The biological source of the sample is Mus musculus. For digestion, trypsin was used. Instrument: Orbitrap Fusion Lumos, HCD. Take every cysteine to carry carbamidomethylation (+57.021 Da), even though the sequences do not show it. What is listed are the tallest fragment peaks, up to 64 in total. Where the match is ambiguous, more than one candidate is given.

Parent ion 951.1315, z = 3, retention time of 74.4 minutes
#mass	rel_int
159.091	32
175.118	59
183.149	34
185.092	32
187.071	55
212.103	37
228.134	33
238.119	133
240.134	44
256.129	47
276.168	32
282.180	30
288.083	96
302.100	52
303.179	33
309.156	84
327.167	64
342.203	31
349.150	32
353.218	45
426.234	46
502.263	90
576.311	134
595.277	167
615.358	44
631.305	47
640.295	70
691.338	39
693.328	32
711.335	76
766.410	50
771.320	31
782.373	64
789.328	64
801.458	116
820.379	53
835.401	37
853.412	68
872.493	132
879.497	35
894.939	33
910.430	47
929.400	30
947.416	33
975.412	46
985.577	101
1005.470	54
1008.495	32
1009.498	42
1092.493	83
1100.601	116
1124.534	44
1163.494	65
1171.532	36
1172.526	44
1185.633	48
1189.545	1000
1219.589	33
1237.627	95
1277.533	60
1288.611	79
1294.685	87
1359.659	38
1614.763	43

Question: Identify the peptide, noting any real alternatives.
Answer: DGDAPLAAAAGVDLPGTAVPSGQEDATTAGR
Reliability: confident

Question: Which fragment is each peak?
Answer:
- y1, 175.118
- int(PS), 185.092
- int(DA), 187.071
- int(AGV), 228.134
- int(PGT-18), 238.119
- int(PGT), 256.129
- int(APL), 282.180
- b3, 288.083
- y3, 303.179
- int(PGTA), 327.167
- int(APLA), 353.218
- int(PGTAV), 426.234
- y6, 576.311
- y12^2+, 595.277
- b7, 640.295
- y7, 691.338
- b8-18, 693.328
- b8, 711.335
- b9, 782.373
- y8, 820.379
- b10-18, 835.401
- b10, 853.412
- b11, 910.430
- y10, 1005.470
- b12, 1009.498
- y11, 1092.493
- b13, 1124.534
- y12-18, 1171.532
- y12-17, 1172.526
- y12, 1189.545
- b14-18, 1219.589
- b14, 1237.627
- y13, 1288.611
- y14, 1359.659
- y17, 1614.763

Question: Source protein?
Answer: Solute carrier family 12, member 2 (Slc12a2, E9QM38), residues 18 to 48.